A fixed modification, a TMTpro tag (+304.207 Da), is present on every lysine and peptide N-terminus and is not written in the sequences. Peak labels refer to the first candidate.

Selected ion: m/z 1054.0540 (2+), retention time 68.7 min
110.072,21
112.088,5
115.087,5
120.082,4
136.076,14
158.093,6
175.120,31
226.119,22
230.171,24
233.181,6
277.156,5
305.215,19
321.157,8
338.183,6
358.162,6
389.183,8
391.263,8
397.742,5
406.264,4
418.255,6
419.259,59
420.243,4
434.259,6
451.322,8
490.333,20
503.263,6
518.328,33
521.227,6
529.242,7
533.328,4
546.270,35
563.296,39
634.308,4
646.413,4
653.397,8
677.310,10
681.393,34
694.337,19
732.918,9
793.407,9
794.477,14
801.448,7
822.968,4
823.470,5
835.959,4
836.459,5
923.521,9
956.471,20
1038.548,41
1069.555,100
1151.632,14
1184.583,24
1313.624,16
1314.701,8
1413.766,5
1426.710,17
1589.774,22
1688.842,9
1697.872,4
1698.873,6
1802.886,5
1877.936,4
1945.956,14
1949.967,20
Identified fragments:
1069.555: y8
419.259: b1
1038.548: b6
563.296: y4
546.270: y4-NH3
681.393: b3
518.328: b2
175.120: y1
1184.583: y9
1589.774: y12
226.119: internal-PQ
956.471: y7
490.333: a2
694.337: y5
305.215: intact tag
1426.710: y11
1313.624: y10
136.076: imm Y
794.477: b4
1151.632: b7
677.310: y5-NH3
1688.842: y13
923.521: b5
793.407: y6
389.183: internal-PQY
1314.701: b8
321.157: y2-NH3
653.397: a3
391.263: a1
158.093: y1-NH3
358.162: internal-LED
338.183: y2
521.227: internal-YLED
1413.766: b9
112.088: imm R-NH3
277.156: internal-YL
Putative IDs:
1) NVYLEDIYVMPQYR (near certain, 99%)
PTMs: only the fixed ones
Elemental formula: C91[13C]7H148N20[15N]2O27S
Theoretical neutral mass: 2106.0781 Da
Bonds covered: 12 of 13
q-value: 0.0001
Source protein: Thialysine N-epsilon-acetyltransferase (Sat2, Q6P8J2)
Position in protein: 88-101
Taxon: Mus musculus

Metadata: The sample originates from Mus musculus. Conditions of this sample: run type: fraction series; material: liver; fraction: 48. Digestion was done with trypsin. Measured on Orbitrap Exploris 480 (HCD).